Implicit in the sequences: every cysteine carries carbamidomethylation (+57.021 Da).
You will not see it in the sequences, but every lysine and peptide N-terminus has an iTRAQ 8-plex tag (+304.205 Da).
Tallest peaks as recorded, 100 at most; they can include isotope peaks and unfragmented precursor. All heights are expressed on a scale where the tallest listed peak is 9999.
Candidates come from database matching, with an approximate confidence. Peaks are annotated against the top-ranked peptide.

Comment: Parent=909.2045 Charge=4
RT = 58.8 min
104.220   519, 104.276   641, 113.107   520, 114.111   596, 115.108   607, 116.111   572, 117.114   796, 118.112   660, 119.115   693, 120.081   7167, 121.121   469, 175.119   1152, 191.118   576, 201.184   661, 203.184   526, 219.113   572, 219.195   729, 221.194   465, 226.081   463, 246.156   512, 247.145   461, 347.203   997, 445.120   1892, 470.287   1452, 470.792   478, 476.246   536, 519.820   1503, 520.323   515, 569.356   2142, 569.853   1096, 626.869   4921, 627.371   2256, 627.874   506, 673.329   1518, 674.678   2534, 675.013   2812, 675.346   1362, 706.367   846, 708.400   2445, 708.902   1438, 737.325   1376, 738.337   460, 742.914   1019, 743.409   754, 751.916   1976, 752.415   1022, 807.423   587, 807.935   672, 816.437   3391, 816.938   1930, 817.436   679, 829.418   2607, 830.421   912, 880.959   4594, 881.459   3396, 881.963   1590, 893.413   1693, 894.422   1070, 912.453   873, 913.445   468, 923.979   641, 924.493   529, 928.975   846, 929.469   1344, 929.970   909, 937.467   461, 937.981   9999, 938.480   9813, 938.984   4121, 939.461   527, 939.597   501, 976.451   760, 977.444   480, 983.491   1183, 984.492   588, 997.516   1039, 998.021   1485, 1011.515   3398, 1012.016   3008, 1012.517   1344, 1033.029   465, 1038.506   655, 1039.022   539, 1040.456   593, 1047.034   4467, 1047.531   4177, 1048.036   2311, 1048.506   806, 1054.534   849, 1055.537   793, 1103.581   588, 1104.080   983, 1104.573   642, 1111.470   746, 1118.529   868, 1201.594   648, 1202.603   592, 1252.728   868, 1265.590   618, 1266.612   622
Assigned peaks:
mz,ion
175.119,y1 +R
246.156,y2 +A
347.203,y3 +T
476.246,y4 +E
737.325,y6 +NM(+15.99)
893.413,y8 +GV
1040.456,y9 +M(+15.99)
1111.470,y10 +A
470.287,b3 2+ +SKD
519.820,b4 2+ +V
569.356,b5 2+ +V
1252.728,b6 +D
626.869,b6 2+
708.400,b7 2+ +Y
751.916,b8 2+ +S
816.437,b9 2+ +E
880.959,b10 2+ +E
937.981,b11 2+ +N
1011.515,b12 2+ +F
1047.034,b13 2+ +A
1103.581,b14 2+ +I
673.329,y6-CH4SO
829.418,y8-CH4SO
976.451,y9-CH4SO
1118.529,y11-CH4SO
1265.590,y12-CH4SO
742.914,b8-H2O 2+
807.423,b9-H2O 2+
807.935,b9-NH3 2+
928.975,b11-H2O 2+
929.469,b11-NH3 2+
1038.506,b13-NH3 2+
191.118,internal-FA-CO
219.113,internal-FA
247.145,internal-VF
113.107,reporter ion
114.111,reporter ion
115.108,reporter ion
116.111,reporter ion
117.114,reporter ion
118.112,reporter ion
119.115,reporter ion
121.121,reporter ion
470.792,b3 2+ iso1
520.323,b4 2+ iso1
569.853,b5 2+ iso1
627.371,b6 2+ iso1
627.874,b6 2+ iso2
708.902,b7 2+ iso1
738.337,y6 iso1
743.409,b8-H2O 2+ iso1
752.415,b8 2+ iso1
816.938,b9 2+ iso1
817.436,b9 2+ iso2
830.421,y8-CH4SO iso1
881.459,b10 2+ iso1
881.963,b10 2+ iso2
894.422,y8 iso1
929.970,b11-NH3 2+ iso1
938.480,b11 2+ iso1
938.984,b11 2+ iso2
977.444,y9-CH4SO iso1
1012.016,b12 2+ iso1
1012.517,b12 2+ iso2
1039.022,b13-NH3 2+ iso1
1047.531,b13 2+ iso1
1048.036,b13 2+ iso2
1104.080,b14 2+ iso1
1104.573,b14 2+ iso2
1266.612,y12-CH4SO iso1
Suggested sequence: SKDVVDYSEENFAIVFAAM(+15.99)GVNM(+15.99)ETAR (confidence 99%)
Modifications: oxidation on M19 and oxidation on M23
Molecular formula: C144[13C]14H249N39[15N]2O52S2
Bonds covered: 20 of 26
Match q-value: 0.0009

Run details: Taxon: Rattus rattus. Experimental condition: material: INS-1E insulinoma cells; strain: INS-1E. Protease used: trypsin. The instrument in this experiment was LTQ Orbitrap Velos; ions were fragmented by HCD.